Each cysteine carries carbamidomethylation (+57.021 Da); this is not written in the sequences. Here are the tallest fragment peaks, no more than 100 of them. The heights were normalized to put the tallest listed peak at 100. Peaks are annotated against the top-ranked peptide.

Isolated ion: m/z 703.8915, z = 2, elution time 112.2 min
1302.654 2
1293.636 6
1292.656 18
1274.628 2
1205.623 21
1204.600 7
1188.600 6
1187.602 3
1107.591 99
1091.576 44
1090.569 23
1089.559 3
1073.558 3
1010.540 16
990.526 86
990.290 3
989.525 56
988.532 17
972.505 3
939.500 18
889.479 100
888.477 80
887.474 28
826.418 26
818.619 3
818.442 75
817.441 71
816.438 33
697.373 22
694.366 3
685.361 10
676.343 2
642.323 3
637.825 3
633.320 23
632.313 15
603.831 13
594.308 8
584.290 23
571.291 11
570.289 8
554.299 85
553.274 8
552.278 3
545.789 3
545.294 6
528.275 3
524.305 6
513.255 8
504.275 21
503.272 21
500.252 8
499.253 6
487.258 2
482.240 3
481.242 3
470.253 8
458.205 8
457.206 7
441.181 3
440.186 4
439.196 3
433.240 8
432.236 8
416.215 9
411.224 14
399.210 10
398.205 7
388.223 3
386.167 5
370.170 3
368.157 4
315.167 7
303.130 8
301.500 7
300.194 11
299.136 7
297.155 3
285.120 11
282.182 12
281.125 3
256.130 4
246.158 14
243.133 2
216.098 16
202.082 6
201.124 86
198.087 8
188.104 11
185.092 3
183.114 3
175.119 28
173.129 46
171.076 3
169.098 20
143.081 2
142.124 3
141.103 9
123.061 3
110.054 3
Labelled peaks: y1 (175.119), y3 (399.210), y4 (513.255), y5 (584.290), y6 (697.373), y7 (826.418), y8 (939.500), y8^2 (470.253), y9 (1010.540), y10 (1107.591), y10^2 (554.299), y11^2 (603.831), b2 (201.124), b3 (300.194), y10-NH3 (1090.569), y10-H2O^2 (545.294), y10-NH3^2 (545.789), b2-H2O (183.114), b3-H2O (282.182), a2 (173.129), int(PALE) (411.224), int(PALEI) (524.305)
Rank 1: SIVPALEIANSHR
Match probability: 99%
Formula: C61H103N19O19
Explained intensity: 35%
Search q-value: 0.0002
From protein: 60 kDa heat shock protein, mitochondrial (HSPD1, Q5ZL72)
Peptide ends: one end was not made by the enzyme
Order not fixed by the main ion series: S1-I2, S11-H12

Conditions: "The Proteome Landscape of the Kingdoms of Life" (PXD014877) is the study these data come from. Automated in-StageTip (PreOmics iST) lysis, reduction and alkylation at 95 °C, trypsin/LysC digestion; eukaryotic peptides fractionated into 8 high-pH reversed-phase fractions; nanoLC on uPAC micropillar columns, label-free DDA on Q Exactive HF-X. Sample details: organism: Gallus gallus; fraction: high-pH fraction 7. Peptides were produced with trypsin as the protease. Fragmentation was carried out by HCD.